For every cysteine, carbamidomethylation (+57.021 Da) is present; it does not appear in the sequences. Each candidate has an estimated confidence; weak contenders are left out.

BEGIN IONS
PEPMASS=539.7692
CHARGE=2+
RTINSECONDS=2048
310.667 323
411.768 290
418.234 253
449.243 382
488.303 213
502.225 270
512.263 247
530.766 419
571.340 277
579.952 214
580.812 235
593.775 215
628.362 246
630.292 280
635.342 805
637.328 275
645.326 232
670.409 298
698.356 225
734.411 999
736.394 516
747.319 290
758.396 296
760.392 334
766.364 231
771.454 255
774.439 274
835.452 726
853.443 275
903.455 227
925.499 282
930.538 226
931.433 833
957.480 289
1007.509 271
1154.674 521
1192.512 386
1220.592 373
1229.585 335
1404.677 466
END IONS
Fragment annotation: 488.303: y4 | 635.342: y5 +M[Oxidation] | 734.411: y6 +V | 835.452: y7 +T | 418.234: y7++ | 1007.509: y9 +GD | 571.340: y5-CH4SO | 670.409: y6-CH4SO | 530.766: parent-H2O++
Call: AGDTVM[Oxidation]LLDK, confident
Modifications: oxidation on M6 | Theoretical neutral mass: 1077.5376 Da | Error: -12.8 ppm | Share of listed intensity explained: 30% | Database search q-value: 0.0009

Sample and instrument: The proteins had been digested by trypsin. Analysis was carried out on timsTOF Pro.